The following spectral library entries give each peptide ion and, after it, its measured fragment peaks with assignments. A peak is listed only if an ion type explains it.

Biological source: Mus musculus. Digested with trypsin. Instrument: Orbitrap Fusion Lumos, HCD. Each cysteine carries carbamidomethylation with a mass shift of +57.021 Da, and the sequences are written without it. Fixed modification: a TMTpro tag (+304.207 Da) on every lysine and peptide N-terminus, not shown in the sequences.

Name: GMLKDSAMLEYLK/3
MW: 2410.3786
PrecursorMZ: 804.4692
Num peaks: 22
136.08 11 Imm-Y
305.21 31 tag ion
362.23 12 b1
451.32 100 y1
493.28 18 b2
564.40 32 y2
577.35 32 b5^2+
606.36 9 b3
620.86 13 b6^2+
656.38 30 b7^2+
721.91 31 b8^2+
727.47 22 y3
778.45 22 b9^2+
842.97 38 b10^2+
856.51 19 y4
924.50 11 b11^2+
925.00 16 b11^2+ M+1
969.60 14 y5
1100.64 10 y6
1153.69 7 b5
1258.72 14 y8
1373.74 7 y9
Estimated probability: 99%

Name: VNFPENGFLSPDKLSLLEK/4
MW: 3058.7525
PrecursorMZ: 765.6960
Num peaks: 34
120.08 47 Imm-F
199.11 6 internal PE-CO
201.12 5 internal LS
213.09 6 internal PD
227.10 7 internal PE
305.21 14 tag ion
341.15 14 internal PEN
398.17 12 internal PENG
404.28 18 b1
451.32 46 y1
518.33 48 b2
545.23 4 internal PENGF
548.34 4 internal DK
562.35 6 y2-H2O
580.36 39 y2
637.40 22 a3
645.39 10 internal PDK
665.40 100 b3
693.45 31 y3
719.98 15 y7^2+
758.47 10 internal PDKL
806.53 13 y4
826.02 45 y9^2+
845.51 12 internal PDKLS
860.53 5 y10-H2O^2+
869.54 27 y10^2+
891.49 22 b5
893.56 17 y5
926.08 16 y11^2+
958.59 7 internal PDKLSL
1005.54 5 b6
1062.56 25 b7
1192.60 6 b8-NH3
1209.63 12 b8
Estimated probability: 99%

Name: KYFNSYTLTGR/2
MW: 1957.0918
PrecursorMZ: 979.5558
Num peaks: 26
112.09 16 Imm-R-NH3
158.09 19 y1-NH3
175.12 65 y1
232.14 29 y2
305.21 57 tag ion
333.19 47 y3
446.27 44 y4
547.32 40 y5
624.87 22 b5^2+
706.40 32 b6^2+
709.53 18 a1
710.38 27 y6
737.52 68 b1
747.92 18 b7-H2O^2+
756.92 42 b7^2+
797.42 49 y7
804.46 34 b8-H2O^2+
813.47 29 b8^2+
894.43 45 y8-NH3
900.58 20 b2
911.46 45 y8
970.55 32 p-H2O^2+
971.04 50 p-NH3^2+
1058.53 41 y9
1161.69 35 b4
1221.59 100 y10
Estimated probability: 99%

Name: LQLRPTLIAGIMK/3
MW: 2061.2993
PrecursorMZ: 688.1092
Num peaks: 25
305.21 54 tag ion
408.28 18 b4^2+
418.30 24 b1
451.32 100 y1
546.36 25 b2
563.87 13 b7^2+
582.36 51 y2
620.41 19 b8^2+
655.93 18 b9^2+
659.44 10 b3
684.44 57 b10^2+
740.98 33 b11^2+
752.47 38 y4
798.52 28 b4-NH3
806.50 22 b12^2+
823.02 9 y12^2+
823.51 38 y5
936.59 12 y6
1247.78 14 y9
1310.86 12 b9
1367.87 16 b10
1452.97 30 a11
1480.97 18 b11
1584.00 15 a12
1611.99 16 b12
Estimated probability: 99%

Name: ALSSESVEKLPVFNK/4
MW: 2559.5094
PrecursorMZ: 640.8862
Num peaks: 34
102.06 15 Imm-E
120.08 13 Imm-F
159.11 10 internal SV-CO
169.13 32 internal PV-CO
187.11 9 internal SV
197.13 20 internal PV
229.12 8 internal VE
305.21 58 tag ion
376.25 20 b1
451.32 40 y1
454.78 21 y5^2+
489.34 29 b2
546.39 10 internal KL
558.36 8 b3-H2O
562.35 61 internal EK
565.36 50 y2
576.37 38 b3
645.39 21 b4-H2O
661.42 11 internal VEK
663.40 24 b4
675.44 14 internal EKL
712.43 80 y3
727.47 7 y7^2+
748.45 10 internal SVEK
770.45 92 b9^2+
792.00 10 y8^2+
792.44 39 b5
811.50 16 y4
826.99 41 b10^2+
861.46 60 b6-H2O
879.48 43 b6
891.53 8 y5-NH3
908.55 100 y5
1107.58 7 b8
Estimated probability: 99%